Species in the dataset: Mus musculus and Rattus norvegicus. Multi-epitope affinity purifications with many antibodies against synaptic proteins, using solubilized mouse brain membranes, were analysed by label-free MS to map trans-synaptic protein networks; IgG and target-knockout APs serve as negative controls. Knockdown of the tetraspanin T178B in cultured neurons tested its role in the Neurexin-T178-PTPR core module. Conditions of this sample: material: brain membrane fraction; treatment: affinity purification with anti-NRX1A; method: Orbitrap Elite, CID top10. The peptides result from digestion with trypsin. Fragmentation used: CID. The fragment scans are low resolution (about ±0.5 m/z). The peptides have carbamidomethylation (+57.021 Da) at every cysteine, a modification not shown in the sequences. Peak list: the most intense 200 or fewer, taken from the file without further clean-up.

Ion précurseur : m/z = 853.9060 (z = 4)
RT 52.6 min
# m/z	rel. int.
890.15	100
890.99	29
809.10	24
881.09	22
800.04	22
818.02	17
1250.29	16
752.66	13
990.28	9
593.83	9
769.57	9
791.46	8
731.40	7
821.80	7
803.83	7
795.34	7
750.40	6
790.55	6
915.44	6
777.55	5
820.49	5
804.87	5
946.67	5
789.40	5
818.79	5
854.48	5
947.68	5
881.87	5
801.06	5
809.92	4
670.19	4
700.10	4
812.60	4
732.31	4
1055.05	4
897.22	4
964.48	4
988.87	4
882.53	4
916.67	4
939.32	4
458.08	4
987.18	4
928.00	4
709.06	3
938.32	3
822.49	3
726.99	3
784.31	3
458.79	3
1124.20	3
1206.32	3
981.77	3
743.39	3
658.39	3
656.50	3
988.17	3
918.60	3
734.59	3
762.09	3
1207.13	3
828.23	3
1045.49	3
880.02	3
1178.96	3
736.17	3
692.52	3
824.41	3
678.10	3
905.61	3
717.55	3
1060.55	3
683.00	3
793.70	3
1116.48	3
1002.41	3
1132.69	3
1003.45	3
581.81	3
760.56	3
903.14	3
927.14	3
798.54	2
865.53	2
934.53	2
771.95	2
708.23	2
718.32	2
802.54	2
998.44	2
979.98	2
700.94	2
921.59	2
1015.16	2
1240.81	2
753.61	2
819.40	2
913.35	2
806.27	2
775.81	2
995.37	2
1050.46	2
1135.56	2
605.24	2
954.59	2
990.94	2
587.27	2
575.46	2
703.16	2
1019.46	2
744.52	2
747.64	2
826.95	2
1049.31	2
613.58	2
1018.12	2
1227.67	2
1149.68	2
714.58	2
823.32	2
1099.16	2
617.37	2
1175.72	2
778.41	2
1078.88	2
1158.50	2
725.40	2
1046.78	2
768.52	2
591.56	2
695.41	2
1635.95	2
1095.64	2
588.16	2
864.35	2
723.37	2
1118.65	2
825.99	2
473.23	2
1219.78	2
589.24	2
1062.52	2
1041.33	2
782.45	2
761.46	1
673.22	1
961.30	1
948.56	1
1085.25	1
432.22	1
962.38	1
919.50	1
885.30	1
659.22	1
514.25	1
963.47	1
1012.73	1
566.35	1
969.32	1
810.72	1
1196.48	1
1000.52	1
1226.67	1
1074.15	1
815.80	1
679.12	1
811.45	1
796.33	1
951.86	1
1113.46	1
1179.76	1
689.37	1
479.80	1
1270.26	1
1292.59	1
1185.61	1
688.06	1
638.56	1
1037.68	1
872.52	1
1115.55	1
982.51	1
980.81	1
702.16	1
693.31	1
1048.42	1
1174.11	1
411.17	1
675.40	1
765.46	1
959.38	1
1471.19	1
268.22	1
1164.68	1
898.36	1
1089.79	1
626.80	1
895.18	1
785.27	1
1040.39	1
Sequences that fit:
- SFSSGLQHSLSSSESLPGSPTHSLSPSPTTPCR - 99%
Calculated mass: 3411.6001 Da; Precursor error: -1.5 ppm; Bonds covered: 6 of 32; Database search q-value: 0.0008; Precursor neutral mass: 3411.595 Da
Peak annotations: 593.83 is y17+++ | 731.40 is y6 | 732.31 is y6 isotope | 769.57 is y14++ | 809.10 is b16-H2O++ | 818.02 is b16++ | 881.09 is y17-H2O++ | 890.15 is y17++ | 915.44 is y8 | 946.67 is y18++ | 990.28 is y19++